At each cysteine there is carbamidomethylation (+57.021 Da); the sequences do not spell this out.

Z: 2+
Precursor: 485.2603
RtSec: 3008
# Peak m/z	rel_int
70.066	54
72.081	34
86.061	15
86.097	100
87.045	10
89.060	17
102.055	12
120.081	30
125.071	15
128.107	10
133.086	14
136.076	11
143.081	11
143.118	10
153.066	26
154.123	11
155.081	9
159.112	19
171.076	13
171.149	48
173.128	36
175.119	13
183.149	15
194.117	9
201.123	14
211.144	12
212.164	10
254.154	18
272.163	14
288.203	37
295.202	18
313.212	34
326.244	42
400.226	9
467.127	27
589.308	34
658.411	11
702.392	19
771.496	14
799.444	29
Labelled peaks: 175.119: y1, 288.203: y2, 589.308: y4, 702.392: y5, 799.444: y6, 400.226: y6^2, 171.076: b2, 153.066: b2-18, 86.061: a1, 143.081: a2, 155.081: internal GP, 183.149: internal PI-28, 211.144: internal PI, 70.066: immonium P, 86.097: immonium L/I
Suggested sequence: [Acetyl]-AGPIWDLR [very high]
Modifications: acetylation on the N-terminus
Elemental formula: C45H68N12O12
Error: -2.0 ppm
Explained intensity: 45%
Stretches of unproven order: A1-G2, W5-D6

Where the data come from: Derived from Homo sapiens. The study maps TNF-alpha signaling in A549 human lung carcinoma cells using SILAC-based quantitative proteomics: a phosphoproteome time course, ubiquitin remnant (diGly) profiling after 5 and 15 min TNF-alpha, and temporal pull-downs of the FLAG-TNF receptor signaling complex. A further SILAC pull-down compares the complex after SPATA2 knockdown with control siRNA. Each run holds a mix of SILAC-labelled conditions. The sample: strain: A549; material: cells; treatment: TNF-alpha; extract: FLAG-TNF receptor complex pull-down, in-gel digestion; method: SILAC labelling; fraction: 4. The proteins had been digested by trypsin. Fragment ions were generated by HCD.